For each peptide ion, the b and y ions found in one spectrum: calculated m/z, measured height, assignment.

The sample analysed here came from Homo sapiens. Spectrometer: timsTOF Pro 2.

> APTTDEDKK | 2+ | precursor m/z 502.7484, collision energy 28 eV
270.145, 26 = b3
275.208, 15 = y2
390.235, 45 = y3
486.219, 53 = b5
519.277, 57 = y4
615.262, 51 = b6
634.304, 60 = y5
730.289, 43 = b7
735.352, 67 = y6
836.400, 100 = y7
858.384, 14 = b8
933.452, 11 = y8

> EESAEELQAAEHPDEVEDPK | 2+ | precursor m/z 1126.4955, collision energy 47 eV
244.166, 100 = y2
417.162, 61 = b4
546.204, 14 = b5
587.304, 48 = y5
675.247, 12 = b6
788.331, 11 = b7
916.389, 11 = b8
928.426, 12 = y8
987.427, 11 = b9
1187.506, 57 = b11
1265.564, 12 = y11

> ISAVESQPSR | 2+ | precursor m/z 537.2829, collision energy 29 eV
201.123, 13 = b2
262.151, 4 = y2
272.160, 12 = b3
359.204, 44 = y3
371.229, 12 = b4
487.262, 17 = y4
500.271, 8 = b5
574.294, 73 = y5
587.304, 7 = b6
703.337, 100 = y6
715.362, 6 = b7
802.405, 44 = y7
873.442, 32 = y8
899.447, 2 = b9
960.474, 40 = y9

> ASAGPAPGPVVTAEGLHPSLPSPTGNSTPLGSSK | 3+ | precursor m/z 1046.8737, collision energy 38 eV
287.135, 17 = b4
378.198, 45 = y4
455.225, 63 = b6
609.299, 17 = b8
706.352, 69 = b9
805.420, 77 = b10
813.920, 66 = y17(2+)
848.936, 34 = b19(2+)
882.450, 38 = y18(2+)
905.478, 56 = b20(2+)
1032.024, 72 = y21(2+)
1048.527, 100 = y11
1145.580, 39 = y12
1294.172, 31 = y27(2+)
1342.698, 69 = y28(2+)
1455.254, 37 = y31(2+)

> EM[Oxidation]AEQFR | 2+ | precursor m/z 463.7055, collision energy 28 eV
277.085, 18 = b2
322.187, 28 = y2
348.122, 12 = b3
450.246, 52 = y3
579.289, 50 = y4
650.326, 100 = y5
797.361, 4 = y6

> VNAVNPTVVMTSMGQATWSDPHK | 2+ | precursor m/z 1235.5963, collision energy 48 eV
285.156, 38 = b3
381.224, 71 = y3
498.267, 80 = b5
696.367, 38 = b7
769.363, 17 = y6
795.436, 20 = b8
870.410, 17 = y7
1069.506, 100 = y9

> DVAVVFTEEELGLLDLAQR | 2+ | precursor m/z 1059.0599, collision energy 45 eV
215.103, 100 = b2
303.178, 56 = y2
374.215, 44 = y3
385.208, 29 = b4
484.277, 68 = b5
487.299, 51 = y4
885.515, 31 = y8
1119.521, 27 = b10